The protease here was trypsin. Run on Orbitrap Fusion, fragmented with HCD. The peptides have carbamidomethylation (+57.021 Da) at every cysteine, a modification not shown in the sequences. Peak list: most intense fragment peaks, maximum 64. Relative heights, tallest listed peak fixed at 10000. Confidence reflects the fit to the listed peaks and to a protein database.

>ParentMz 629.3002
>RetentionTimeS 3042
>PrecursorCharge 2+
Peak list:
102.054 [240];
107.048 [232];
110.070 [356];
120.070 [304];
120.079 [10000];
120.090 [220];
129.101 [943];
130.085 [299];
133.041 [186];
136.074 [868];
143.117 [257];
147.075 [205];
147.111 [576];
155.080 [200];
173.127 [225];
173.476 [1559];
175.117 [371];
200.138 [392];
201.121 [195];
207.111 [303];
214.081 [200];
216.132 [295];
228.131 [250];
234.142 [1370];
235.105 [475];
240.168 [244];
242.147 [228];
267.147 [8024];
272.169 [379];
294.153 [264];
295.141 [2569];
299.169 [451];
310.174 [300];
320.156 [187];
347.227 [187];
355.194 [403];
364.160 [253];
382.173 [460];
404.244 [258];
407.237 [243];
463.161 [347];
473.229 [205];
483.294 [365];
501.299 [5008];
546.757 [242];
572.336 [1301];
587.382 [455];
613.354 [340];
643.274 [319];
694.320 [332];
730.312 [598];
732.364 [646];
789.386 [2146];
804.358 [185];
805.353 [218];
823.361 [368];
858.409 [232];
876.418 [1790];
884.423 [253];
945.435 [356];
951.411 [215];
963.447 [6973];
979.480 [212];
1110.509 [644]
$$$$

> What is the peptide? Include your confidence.
FFSSGCAPGISK - very high

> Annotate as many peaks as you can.
* 120.08 = F immonium
* 267.15 = a(2)
* 963.45 = y(10)
* 501.30 = y(5)
* 295.14 = b(2)
* 789.39 = y(8)
* 876.42 = y(9)
* 234.14 = y(2)
* 572.34 = y(6)
* 129.10 = y(1)-H2O
* 732.36 = y(7)
* 1110.51 = y(11)
* 147.11 = y(1)
* 235.11 = internal FS
* 382.17 = b(3)
* 355.19 = internal PGIS
* 945.44 = y(10)-H2O
* 207.11 = internal FS-CO
* 130.09 = y(1)-NH3
* 216.13 = y(2)-H2O
* 404.24 = y(4)
* 364.16 = b(3)-H2O
* 546.76 = y(11)-H2O²⁺
* 858.41 = y(9)-H2O
* 173.13 = internal IS-CO
* 155.08 = internal PG
* 201.12 = internal IS
* 347.23 = y(3)
* 133.04 = C(cam) immonium

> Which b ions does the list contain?
b2 and b3.